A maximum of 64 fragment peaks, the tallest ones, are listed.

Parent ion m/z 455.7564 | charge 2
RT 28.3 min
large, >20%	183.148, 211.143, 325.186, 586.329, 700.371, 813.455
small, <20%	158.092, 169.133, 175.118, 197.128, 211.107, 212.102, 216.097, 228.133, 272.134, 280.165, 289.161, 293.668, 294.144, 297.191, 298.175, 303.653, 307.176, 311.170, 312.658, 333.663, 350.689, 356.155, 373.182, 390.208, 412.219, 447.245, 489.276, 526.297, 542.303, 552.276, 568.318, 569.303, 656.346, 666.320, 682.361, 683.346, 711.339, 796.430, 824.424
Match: PLNPVTNR - 0.99
Modified residues: none; Precursor mass error: -5.4 ppm; Bond coverage: 7 of 7; Taxon: Flavobacterium johnsoniae; Cleavage: one end was not made by the enzyme; Order taken from the database: none
Explained peaks: 158.092 is y1-NH3 | 169.133 is internal-PV-CO | 175.118 is y1 | 183.148 is a2 | 197.128 is internal-PV | 211.143 is b2 | 212.102 is internal-NP | 216.097 is internal-TN | 228.133 is internal-LN | 272.134 is y2-NH3 | 280.165 is internal-PVT-H2O | 289.161 is y2 | 293.668 is y5²⁺ | 297.191 is a3 | 298.175 is internal-PVT | 307.176 is b3-H2O | 311.170 is internal-NPV | 325.186 is b3 | 350.689 is y6²⁺ | 373.182 is y3-NH3 | 390.208 is y3 | 412.219 is internal-NPVT | 447.245 is precursor-NH3²⁺ | 489.276 is y4 | 568.318 is y5-H2O | 569.303 is y5-NH3 | 586.329 is y5 | 682.361 is y6-H2O | 683.346 is y6-NH3 | 700.371 is y6 | 796.430 is y7-NH3 | 813.455 is y7

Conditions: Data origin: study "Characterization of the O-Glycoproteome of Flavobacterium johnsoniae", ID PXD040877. The biological material was derived from Flavobacterium johnsoniae UW101. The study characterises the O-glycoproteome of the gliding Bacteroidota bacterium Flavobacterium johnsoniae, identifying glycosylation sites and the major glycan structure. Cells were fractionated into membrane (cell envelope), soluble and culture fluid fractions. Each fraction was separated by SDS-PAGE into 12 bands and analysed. Sample details: strain: UW101; material: soluble fraction; extract: SDS-PAGE gel bands, trypsin digest. Protein digestion was performed with trypsin. Instrument: Orbitrap Fusion Lumos.